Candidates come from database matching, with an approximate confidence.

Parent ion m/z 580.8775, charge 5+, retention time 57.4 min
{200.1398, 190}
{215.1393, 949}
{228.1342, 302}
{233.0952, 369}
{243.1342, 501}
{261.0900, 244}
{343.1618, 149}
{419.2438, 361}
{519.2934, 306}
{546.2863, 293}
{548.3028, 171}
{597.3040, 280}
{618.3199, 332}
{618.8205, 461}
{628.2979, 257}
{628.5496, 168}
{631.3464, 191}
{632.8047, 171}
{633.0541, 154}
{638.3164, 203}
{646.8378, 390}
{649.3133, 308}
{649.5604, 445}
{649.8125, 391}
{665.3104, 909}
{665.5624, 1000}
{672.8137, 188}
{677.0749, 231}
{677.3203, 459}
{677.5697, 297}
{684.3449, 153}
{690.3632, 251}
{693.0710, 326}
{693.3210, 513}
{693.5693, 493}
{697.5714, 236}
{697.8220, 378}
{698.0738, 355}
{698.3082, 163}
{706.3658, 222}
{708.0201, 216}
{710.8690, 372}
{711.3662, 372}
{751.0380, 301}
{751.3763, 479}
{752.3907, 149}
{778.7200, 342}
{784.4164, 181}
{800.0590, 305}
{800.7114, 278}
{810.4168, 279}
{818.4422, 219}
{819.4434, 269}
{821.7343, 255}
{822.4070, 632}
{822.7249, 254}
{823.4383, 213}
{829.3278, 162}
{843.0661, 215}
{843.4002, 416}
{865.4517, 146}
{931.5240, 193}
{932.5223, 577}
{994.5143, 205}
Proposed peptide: LEMEM[Oxidation]EAARHEHQVMLMRQDLMR
Confidence: 55%
Other possibilities: LEM[Oxidation]EMEAARHEHQVMLMRQDLMR (confidence 45%)
Same sequence; the site is what is uncertain.
Protein: Non-POU domain-containing octamer-binding protein (NONO, Q15233) | Organism: Homo sapiens
Assignments under the best match: y3 (419.2438); y6 (818.4422); y9²⁺ (597.3040); y10²⁺ (646.8378); y11²⁺ (710.8690); y16³⁺ (684.3449); y17³⁺ (708.0201); y18³⁺ (751.0380); y19³⁺ (800.0590); y20³⁺ (843.0661); b2 (243.1342); y10-NH3²⁺ (638.3164); a2 (215.1393); y11²⁺+i (711.3662); y18³⁺+i (751.3763); y20³⁺+i (843.4002)

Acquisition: Sample: Homo sapiens. Conditions of this sample: strain: U2OS; treatment: hydroxyurea; time: 24 h; extract: His10-SUMO-2 conjugate purification (denaturing). Proteins were proteolysed with trypsin. How were the ions fragmented? By HCD.